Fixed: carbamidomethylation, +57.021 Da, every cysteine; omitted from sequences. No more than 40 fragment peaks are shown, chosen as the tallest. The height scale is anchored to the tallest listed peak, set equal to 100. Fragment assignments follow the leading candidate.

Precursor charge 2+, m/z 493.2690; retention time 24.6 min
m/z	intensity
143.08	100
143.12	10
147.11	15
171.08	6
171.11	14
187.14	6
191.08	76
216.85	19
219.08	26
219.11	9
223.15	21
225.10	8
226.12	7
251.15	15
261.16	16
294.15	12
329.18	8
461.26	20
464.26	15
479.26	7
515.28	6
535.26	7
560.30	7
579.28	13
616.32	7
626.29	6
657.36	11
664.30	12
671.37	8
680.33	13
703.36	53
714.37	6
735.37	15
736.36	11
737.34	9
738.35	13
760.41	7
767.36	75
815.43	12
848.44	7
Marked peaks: 147.11 is y1 +K | 261.16 is y2 +N | 560.30 is y5 +ALD | 657.36 is y6 +P | 815.43 is y8 +TG | 171.11 is b2 +VA | 329.18 is b4 +TG | 479.26 is b6-H2O | 143.12 is a2
Plausible peptides:
1. VATGPALDNK - 0.90
Mods: none | Elemental formula: C42H72N12O15 | Calculated mass: 984.5240 Da | Mass error: -0.6 ppm | Backbone bonds with an ion: 5 of 9 | From protein: Plexin-B2 (PLXNB2, G3X755) | Protein positions: 162-171 | Taxon: Bos taurus | Measured neutral mass: 984.523 Da | Order not shown by the fragments: V1-A2, T3-G4, A6-D8

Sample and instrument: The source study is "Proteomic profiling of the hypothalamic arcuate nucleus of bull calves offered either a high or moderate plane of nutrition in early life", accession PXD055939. The specimen is from Bos taurus. The sample: material: hypothalamic arcuate nucleus. The digesting enzyme was trypsin. The instrument was Q Exactive HF, and the fragmentation method was HCD.